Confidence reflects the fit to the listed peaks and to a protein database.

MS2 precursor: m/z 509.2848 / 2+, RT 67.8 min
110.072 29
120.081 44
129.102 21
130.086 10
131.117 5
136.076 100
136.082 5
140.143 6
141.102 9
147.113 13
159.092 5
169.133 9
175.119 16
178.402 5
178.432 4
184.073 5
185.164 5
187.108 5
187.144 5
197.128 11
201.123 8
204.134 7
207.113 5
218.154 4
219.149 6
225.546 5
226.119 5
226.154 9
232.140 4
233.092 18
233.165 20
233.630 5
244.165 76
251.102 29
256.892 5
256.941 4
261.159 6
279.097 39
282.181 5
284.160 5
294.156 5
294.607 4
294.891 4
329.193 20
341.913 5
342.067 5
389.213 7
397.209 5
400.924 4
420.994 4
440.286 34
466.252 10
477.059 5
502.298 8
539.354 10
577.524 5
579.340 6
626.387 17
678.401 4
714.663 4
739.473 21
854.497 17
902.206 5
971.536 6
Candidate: YDLSVPVPK
Reliability: 0.99
Precursor mass error: +0.8 ppm; Intensity explained: 55%; Bonds covered: 7 of 8; Organism: Phaffia rhodozyma; Order not shown by the fragments: P6-V7
Matched peaks:
110.072 29 unassigned
120.081 44 unassigned
129.102 21 y1-H2O
130.086 10 y1-NH3
131.117 5 unassigned
136.076 100 Imm-Y
136.082 5 unassigned
140.143 6 unassigned
141.102 9 unassigned
147.113 13 y1
159.092 5 unassigned
169.133 9 int(VP-CO)
175.119 16 unassigned
178.402 5 unassigned
178.432 4 unassigned
184.073 5 unassigned
185.164 5 unassigned
187.108 5 int(SV)
187.144 5 unassigned
197.128 11 int(VP)
201.123 8 int(LS)
204.134 7 unassigned
207.113 5 unassigned
218.154 4 unassigned
219.149 6 unassigned
225.546 5 unassigned
226.119 5 unassigned
226.154 9 y2-H2O
232.140 4 unassigned
233.092 18 unassigned
233.165 20 unassigned
233.630 5 unassigned
244.165 76 y2
251.102 29 a2
256.892 5 unassigned
256.941 4 unassigned
261.159 6 unassigned
279.097 39 b2
282.181 5 unassigned
284.160 5 int(SVP)
294.156 5 unassigned
294.607 4 unassigned
294.891 4 unassigned
329.193 20 unassigned
341.913 5 unassigned
342.067 5 unassigned
389.213 7 unassigned
397.209 5 unassigned
400.924 4 unassigned
420.994 4 unassigned
440.286 34 y4
466.252 10 unassigned
477.059 5 unassigned
502.298 8 unassigned
539.354 10 y5
577.524 5 unassigned
579.340 6 unassigned
626.387 17 y6
678.401 4 unassigned
714.663 4 unassigned
739.473 21 y7
854.497 17 y8
902.206 5 unassigned
971.536 6 unassigned

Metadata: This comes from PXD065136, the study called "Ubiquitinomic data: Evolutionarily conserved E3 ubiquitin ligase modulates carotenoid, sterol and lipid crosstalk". Species sampled: Phaffia rhodozyma. Experimental condition: strain: CBS 6938; material: cells; time: 12 h culture; extract: K-ε-GG ubiquitin remnant peptide enrichment. Protease used: trypsin. Precursors were fragmented using HCD; instrument: Q Exactive HF-X.